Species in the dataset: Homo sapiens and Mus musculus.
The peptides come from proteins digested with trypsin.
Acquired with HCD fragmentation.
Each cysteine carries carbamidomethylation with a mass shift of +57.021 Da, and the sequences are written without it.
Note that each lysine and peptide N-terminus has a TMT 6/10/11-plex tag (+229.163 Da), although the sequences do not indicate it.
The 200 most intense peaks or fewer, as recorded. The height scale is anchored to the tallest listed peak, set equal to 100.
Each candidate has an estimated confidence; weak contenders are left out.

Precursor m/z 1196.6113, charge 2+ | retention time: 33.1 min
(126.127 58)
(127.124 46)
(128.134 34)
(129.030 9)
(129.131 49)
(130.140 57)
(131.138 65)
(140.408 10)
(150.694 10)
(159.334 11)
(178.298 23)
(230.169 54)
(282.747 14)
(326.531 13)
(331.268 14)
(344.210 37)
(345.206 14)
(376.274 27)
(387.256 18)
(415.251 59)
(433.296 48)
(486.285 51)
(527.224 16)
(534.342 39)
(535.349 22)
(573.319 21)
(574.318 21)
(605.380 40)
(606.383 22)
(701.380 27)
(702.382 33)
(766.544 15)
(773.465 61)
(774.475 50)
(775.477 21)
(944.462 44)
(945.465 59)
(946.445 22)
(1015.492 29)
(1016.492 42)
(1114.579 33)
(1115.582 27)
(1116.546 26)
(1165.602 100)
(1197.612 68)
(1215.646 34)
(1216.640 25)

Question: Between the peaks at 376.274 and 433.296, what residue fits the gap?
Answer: Observed difference: 57.022. Matching residue: glycine (G). Residue mass: 57.021.

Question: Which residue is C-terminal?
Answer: Residue: lysine (K).

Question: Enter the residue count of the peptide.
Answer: Residues: 20.

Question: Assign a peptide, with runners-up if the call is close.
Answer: NAASQQDAVTEGAM[+15.9949]PAATGK - 99%

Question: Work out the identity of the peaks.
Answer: 126.127 -> reporter ion; 127.124 -> reporter ion; 128.134 -> reporter ion; 129.131 -> reporter ion; 130.140 -> reporter ion; 131.138 -> reporter ion; 230.169 -> whole tag; 344.210 -> b1; 376.274 -> y1; 387.256 -> a2; 415.251 -> b2; 433.296 -> y2; 486.285 -> b3; 534.342 -> y3; 535.349 -> y3+i; 573.319 -> b4; 605.380 -> y4; 606.383 -> y4+i; 701.380 -> b5; 773.465 -> y6; 944.462 -> b7; 945.465 -> y17-17(2+); 1015.492 -> b8; 1016.492 -> y19-17(2+); 1114.579 -> b9; 1115.582 -> b9+i

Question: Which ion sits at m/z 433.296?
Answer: m/z 433.296: y2, the last 2 residues (GK), charge 1+.

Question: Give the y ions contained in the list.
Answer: y1, y2, y3, y4 and y6.

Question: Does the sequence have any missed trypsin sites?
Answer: Count: 0.

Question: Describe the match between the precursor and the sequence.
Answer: Using the theoretical m/z of 1196.6126, one obtains an error of -1.1 ppm.